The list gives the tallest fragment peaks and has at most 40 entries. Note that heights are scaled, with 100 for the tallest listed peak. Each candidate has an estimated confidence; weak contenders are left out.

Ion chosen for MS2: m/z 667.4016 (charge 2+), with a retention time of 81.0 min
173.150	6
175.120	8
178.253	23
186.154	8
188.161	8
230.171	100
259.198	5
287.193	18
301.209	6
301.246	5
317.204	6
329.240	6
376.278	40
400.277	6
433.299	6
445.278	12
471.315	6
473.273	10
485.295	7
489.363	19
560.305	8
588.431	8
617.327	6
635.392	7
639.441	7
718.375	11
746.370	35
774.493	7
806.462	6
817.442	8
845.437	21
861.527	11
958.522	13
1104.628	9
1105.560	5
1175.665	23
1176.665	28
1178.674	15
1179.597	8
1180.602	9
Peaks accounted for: intact tag 230.171; y1+ 376.278; b5+ 746.370; b6+ 845.437; y2+ 489.363; b1+ 287.193; b7+ 958.522; a2+ 445.278; a5+ 718.375; y6+ 861.527; b2+ 473.273; b3+ 560.305; y3+ 588.431; a6+ 817.442; y5+ 774.493; b4+ 617.327; a1+ 259.198
Possible identities:
- (tmt)-GWSGEVIK(tmt) [secure]
Chemical formula: C56[13C]8H102N12[15N]2O16
Precursor error: +5.9 ppm
Matched intensity: 60%
Bonds covered: 7 of 7
Protein's organism: Desulfitobacterium hafniense
Order not shown by the fragments: none

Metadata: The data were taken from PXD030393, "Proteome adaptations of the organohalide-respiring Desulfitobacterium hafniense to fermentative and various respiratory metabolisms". Biological source: Desulfitobacterium hafniense DCB-2. Experimental condition: strain: DCB-2; material: cells; extract: OFF-Gel peptide fraction; fraction: 07. Proteins were subjected to digestion with trypsin. Acquisition: HCD on Orbitrap Fusion Lumos.